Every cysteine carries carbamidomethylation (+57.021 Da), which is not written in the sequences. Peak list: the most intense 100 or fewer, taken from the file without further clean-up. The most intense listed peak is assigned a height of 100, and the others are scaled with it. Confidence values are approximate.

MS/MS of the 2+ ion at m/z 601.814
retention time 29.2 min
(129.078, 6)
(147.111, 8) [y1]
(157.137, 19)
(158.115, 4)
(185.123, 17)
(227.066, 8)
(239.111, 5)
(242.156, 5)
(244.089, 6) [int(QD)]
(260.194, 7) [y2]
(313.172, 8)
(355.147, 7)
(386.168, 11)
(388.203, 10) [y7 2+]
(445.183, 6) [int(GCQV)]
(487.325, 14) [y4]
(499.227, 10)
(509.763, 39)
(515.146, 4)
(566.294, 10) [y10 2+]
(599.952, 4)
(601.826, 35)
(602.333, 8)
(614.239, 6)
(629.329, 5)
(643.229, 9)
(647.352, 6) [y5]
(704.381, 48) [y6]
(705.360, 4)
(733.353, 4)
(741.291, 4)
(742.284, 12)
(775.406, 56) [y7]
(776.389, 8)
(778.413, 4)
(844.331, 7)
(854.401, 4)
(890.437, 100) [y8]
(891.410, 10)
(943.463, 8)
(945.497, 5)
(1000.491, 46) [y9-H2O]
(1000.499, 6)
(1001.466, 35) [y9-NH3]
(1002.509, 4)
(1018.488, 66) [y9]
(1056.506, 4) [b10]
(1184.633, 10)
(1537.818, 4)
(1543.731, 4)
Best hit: AIQDAGCQVLK
Probability correct: 99%
Chemical formula: C50H87N15O17S
Bonds covered: 9 of 10
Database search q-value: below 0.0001

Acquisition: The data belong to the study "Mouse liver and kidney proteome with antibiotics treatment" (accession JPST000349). Species sampled: Mus musculus. The study asks how dysbiosis (altered gut flora, for example after antibiotic treatment) changes protein levels in mouse liver and kidney, focusing on drug-metabolizing enzymes and transporters relevant to pharmacokinetics. Cleavage enzyme: trypsin. Acquisition instrument: TripleTOF 5600.